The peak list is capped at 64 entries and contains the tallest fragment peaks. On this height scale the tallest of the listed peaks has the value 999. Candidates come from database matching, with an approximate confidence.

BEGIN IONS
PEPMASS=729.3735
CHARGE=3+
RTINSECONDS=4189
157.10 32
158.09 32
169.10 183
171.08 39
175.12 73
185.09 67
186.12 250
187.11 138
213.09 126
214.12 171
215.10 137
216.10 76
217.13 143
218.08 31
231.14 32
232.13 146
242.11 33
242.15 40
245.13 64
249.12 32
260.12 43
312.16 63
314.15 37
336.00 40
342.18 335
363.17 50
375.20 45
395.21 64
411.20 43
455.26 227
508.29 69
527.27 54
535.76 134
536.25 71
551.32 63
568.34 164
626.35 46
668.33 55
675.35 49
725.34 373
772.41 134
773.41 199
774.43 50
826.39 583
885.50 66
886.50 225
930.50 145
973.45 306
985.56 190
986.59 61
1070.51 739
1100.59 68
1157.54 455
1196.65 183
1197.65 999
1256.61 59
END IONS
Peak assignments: 175.12 = y1 +R | 395.21 = y3 +YG | 508.29 = y4 +I | 725.34 = y6 +GC(cam) | 826.39 = y7 +T | 973.45 = y8 +F | 1070.51 = y9 +P | 535.76 = y9²⁺ | 1157.54 = y10 +S | 1256.61 = y11 +V | 214.12 = b2 +NV | 342.18 = b3 +Q | 455.26 = b4 +L | 568.34 = b5 +L | 930.50 = b8 +SQF | 158.09 = y1-NH3 | 551.32 = b5-NH3 | 186.12 = a2 | 157.10 = internal SP-CO | 169.10 = internal VS-H2O | 185.09 = internal SP | 187.11 = internal VS | 216.10 = internal SQ | 217.13 = internal PF-CO | 242.15 = internal QL | 245.13 = internal PF | 249.12 = internal FT | 363.17 = internal SQF | 375.20 = internal QFV
Proposed sequence: NVQLLSQFVSPFTGC(cam)IYGR (high, 99%)
Modifications: carbamidomethylation on C15
Mass error: -0.2 ppm
Intensity explained: 61%
Backbone bonds with an ion: 13 of 18
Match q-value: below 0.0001
Source protein: Small ribosomal subunit protein bS18m (MRPS18C, Q9Y3D5)
Protein positions: 76-94
Protein's organism: Homo sapiens
Neutral mass: 2185.099 Da
Order taken from the database: N1-V2, S6-F8, G14-C15, Y17-G18

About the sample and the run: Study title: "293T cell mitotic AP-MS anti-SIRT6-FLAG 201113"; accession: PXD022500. Taxon: Homo sapiens. The sample: strain: HEK293T; material: cells; treatment: paclitaxel (mitotic arrest); time: mitosis; medium: DMEM with 10% fetal bovine serum; extract: anti-FLAG immunoprecipitation, in-gel digest. The digest was prepared with trypsin. For these measurements the instrument was Q Exactive HF and fragmentation was done by HCD.